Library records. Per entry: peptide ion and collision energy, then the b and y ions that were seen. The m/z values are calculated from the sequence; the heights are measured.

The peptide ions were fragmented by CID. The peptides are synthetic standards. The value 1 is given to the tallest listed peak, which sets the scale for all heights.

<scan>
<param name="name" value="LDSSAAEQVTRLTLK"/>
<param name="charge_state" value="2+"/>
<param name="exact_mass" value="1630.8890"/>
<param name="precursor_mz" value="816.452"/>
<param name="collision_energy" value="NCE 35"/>
<masses>260.197 361.245 415.777 474.329 479.806 544.327 545.257 579.846 615.364 630.430 636.333 658.880 674.299 686.857 702.396 731.477 743.399 759.910 802.358 830.546 901.426 958.604 1002.474 1087.647 1158.684 1229.721 1271.659 1316.753 1372.707 1485.791</masses>
<heights>0.04 0.04 0.04 0.08 0.05 0.03 0.04 0.05 0.06 0.12 0.02 0.07 0.03 0.09 1.00 0.25 0.13 0.14 0.05 0.09 0.02 0.19 0.02 0.17 0.18 0.03 0.08 0.01 0.15 0.15</heights>
<annotation>"y2" "y3" "y7++" "y4" "y8++" "y9++" "b6" "y10++" "y11++" "y5" "b12++" "y12++" "b7" "b13++" "y13++" "y6" "b14++" "y14++" "b8" "y7" "b9" "y8" "b10" "y9" "y10" "y11" "b12" "y12" "b13" "b14"</annotation>
</scan>

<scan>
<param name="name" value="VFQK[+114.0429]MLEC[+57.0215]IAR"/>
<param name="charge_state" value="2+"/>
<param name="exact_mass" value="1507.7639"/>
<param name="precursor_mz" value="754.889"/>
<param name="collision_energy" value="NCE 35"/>
<masses>246.156 247.144 359.240 375.203 446.723 495.758 519.271 567.792 575.773 617.341 631.821 632.315 648.313 667.833 705.355 748.381 761.397 861.465 892.438 990.508 1134.576 1150.538 1262.634 1263.622 1334.660</masses>
<heights>0.17 0.05 0.10 0.12 0.05 0.01 0.89 0.11 0.07 0.31 0.68 0.24 0.86 0.04 0.44 0.05 0.53 0.41 1.00 0.36 0.50 0.10 0.12 0.28 0.25</heights>
<annotation>"y2" "b2" "y3" "b3" "y7++" "b7++" "y4" "y8++" "b8++" "b4" "y9++" "b9++" "y5" "b10++" "y10++" "b5" "y6" "b6" "y7" "b7" "y8" "b8" "y9" "b9" "b10"</annotation>
</scan>

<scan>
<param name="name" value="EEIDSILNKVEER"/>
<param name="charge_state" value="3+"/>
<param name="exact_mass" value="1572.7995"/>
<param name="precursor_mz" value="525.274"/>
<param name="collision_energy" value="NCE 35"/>
<masses>175.119 217.106 259.092 266.640 304.162 330.687 387.709 433.204 444.251 487.203 500.793 532.273 544.309 571.309 601.822 658.364 660.367 687.320 700.351 722.886</masses>
<heights>0.02 0.04 0.03 0.02 0.08 0.14 0.29 0.82 0.79 0.21 0.34 0.17 0.67 0.01 1.00 0.53 0.02 0.03 0.03 0.02</heights>
<annotation>"y1" "y3++" "b2" "y4++" "y2" "y5++" "y6++" "y3" "y7++" "b4" "y8++" "y4" "y9++" "b10++" "y10++" "y11++" "y5" "b6" "b12++" "y12++"</annotation>
</scan>

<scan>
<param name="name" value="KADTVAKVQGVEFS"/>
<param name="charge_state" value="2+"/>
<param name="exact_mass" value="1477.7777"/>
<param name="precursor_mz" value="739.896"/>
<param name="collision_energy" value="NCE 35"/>
<masses>253.118 315.166 357.711 382.161 416.214 471.274 481.229 482.759 499.785 515.282 532.293 538.251 549.319 582.817 586.320 613.841 640.330 666.309 675.849 687.375 714.414 765.378 813.483 893.473 941.541 964.510 998.563 1063.578 1097.631 1164.626 1226.674 1279.653 1350.690</masses>
<heights>0.08 0.11 0.02 0.07 0.05 0.09 0.03 0.03 0.03 0.33 0.04 0.06 0.17 0.07 0.35 0.71 0.05 0.23 0.06 1.00 0.26 0.11 0.40 0.21 0.56 0.54 0.07 0.15 0.58 0.26 0.11 0.13 0.17</heights>
<annotation>"y2" "b3" "b7++" "y3" "b4" "b9++" "y4" "y9++" "b10++" "b5" "y10++" "y5" "b11++" "y11++" "b6" "b12++" "y12++" "y6" "y13++" "b13++" "b7" "y7" "b8" "y8" "b9" "y9" "b10" "y10" "b11" "y11" "b12" "y12" "y13"</annotation>
</scan>

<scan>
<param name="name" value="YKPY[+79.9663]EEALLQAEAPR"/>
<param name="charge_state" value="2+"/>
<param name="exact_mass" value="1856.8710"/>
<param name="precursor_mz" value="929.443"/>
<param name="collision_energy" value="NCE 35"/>
<masses>292.166 343.209 472.251 543.289 671.347 784.431 890.333 897.515 968.552 1074.454 1097.595 1187.538 1226.638 1315.597 1515.677 1566.720 1586.714</masses>
<heights>0.01 0.03 0.02 0.05 0.06 1.00 0.01 0.05 0.03 0.03 0.02 0.03 0.02 0.02 0.02 0.09 0.01</heights>
<annotation>"b2" "y3" "y4" "y5" "y6" "y7" "b6" "y8" "y9" "b8" "y10" "b9" "y11" "b10" "b12" "y13" "b13"</annotation>
</scan>